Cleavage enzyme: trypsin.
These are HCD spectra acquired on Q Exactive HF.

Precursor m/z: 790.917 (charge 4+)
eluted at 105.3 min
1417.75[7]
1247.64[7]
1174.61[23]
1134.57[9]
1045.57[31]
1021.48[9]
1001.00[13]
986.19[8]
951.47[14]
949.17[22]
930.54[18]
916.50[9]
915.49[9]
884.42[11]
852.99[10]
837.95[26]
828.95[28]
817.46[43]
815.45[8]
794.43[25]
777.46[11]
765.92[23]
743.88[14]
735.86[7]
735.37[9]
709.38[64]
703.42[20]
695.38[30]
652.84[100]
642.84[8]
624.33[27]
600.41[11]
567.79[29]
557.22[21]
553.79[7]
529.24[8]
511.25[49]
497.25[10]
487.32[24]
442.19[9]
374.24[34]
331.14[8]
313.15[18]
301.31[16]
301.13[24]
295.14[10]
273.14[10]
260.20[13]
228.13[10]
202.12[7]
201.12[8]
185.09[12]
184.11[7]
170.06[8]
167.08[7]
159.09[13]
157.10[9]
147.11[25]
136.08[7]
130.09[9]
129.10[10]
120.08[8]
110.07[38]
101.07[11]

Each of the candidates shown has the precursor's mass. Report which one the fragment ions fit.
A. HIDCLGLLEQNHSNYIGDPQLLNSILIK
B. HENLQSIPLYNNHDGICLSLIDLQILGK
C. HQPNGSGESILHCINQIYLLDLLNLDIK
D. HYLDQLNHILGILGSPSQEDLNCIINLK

Option D. Matched b and y ions: 2 for A, 1 for B, 2 for C and 26 for D.

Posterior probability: 0.99
Annotated peaks:
  101.07 immonium Q
  110.07 immonium H
  129.10 y1-H2O
  130.09 y1-NH3
  136.08 immonium Y
  147.11 y1
  157.10 internal-SP-CO
  167.08 internal-SP-H2O
  185.09 internal-SP
  228.13 internal-LN
  260.20 y2
  273.14 a2
  295.14 internal-PSQ-H2O
  301.13 b2
  313.15 internal-PSQ
  331.14 internal-LNC
  374.24 y3
  442.19 internal-PSQE
  487.32 y4
  511.25 b8²⁺
  529.24 b4
  557.22 internal-PSQED
  567.79 b9²⁺
  600.41 y5
  624.33 b10²⁺
  642.84 y11-H2O²⁺
  652.84 b11²⁺
  703.42 y6
  709.38 b12²⁺
  735.37 y13-NH3²⁺
  743.88 y13²⁺
  765.92 b13²⁺
  794.43 b14²⁺
  817.46 y7
  828.95 b15-H2O²⁺
  837.95 b15²⁺
  884.42 b7
  930.54 y8
  1021.48 b8
  1045.57 y9
  1134.57 b9
  1174.61 y10
  1247.64 b10
  1417.75 b12